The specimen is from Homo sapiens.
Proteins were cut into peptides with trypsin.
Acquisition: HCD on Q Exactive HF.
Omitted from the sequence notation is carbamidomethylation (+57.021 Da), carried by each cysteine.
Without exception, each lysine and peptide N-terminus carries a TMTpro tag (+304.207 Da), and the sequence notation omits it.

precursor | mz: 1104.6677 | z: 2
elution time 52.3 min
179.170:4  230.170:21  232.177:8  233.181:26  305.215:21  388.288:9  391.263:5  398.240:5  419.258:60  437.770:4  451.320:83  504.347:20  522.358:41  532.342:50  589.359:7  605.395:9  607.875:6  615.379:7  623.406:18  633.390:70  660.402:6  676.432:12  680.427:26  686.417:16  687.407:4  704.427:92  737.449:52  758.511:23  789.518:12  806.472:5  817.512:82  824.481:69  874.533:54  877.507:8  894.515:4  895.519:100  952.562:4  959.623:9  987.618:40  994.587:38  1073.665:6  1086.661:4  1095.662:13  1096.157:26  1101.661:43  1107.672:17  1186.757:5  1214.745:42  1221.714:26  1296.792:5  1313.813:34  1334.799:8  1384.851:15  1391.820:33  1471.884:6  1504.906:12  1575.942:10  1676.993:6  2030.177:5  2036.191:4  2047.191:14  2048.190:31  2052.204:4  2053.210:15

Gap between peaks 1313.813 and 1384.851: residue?
Spacing 71.038 -> alanine (A), residue mass 71.037.

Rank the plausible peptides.
NLTALGLNLVASGGTAK
Est. probability: 0.99

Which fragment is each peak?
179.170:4 [unassigned]  230.170:21 [unassigned]  232.177:8 [unassigned]  233.181:26 [unassigned]  305.215:21 [whole tag]  388.288:9 [unassigned]  391.263:5 [a1]  398.240:5 [int LGLN]  419.258:60 [b1]  437.770:4 [unassigned]  451.320:83 [y1]  504.347:20 [a2]  522.358:41 [y2]  532.342:50 [b2]  589.359:7 [unassigned]  605.395:9 [a3]  607.875:6 [unassigned]  615.379:7 [b3-18]  623.406:18 [y3]  633.390:70 [b3]  660.402:6 [unassigned]  676.432:12 [a4]  680.427:26 [y4]  686.417:16 [b4-18]  687.407:4 [b4-17]  704.427:92 [b4]  737.449:52 [y5]  758.511:23 [unassigned]  789.518:12 [a5]  806.472:5 [y6-18]  817.512:82 [b5]  824.481:69 [y6]  874.533:54 [b6]  877.507:8 [y7-18]  894.515:4 [unassigned]  895.519:100 [y7]  952.562:4 [unassigned]  959.623:9 [a7]  987.618:40 [b7]  994.587:38 [y8]  1073.665:6 [a8]  1086.661:4 [unassigned]  1095.662:13 [p-18^2]  1096.157:26 [p-17^2]  1101.661:43 [b8]  1107.672:17 [y9]  1186.757:5 [a9]  1214.745:42 [b9]  1221.714:26 [y10]  1296.792:5 [b10-17]  1313.813:34 [b10]  1334.799:8 [y11]  1384.851:15 [b11]  1391.820:33 [y12]  1471.884:6 [b12]  1504.906:12 [y13]  1575.942:10 [y14]  1676.993:6 [y15]  2030.177:5 [unassigned]  2036.191:4 [unassigned]  2047.191:14 [unassigned]  2048.190:31 [unassigned]  2052.204:4 [unassigned]  2053.210:15 [unassigned]

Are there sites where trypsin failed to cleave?
The peptide contains none.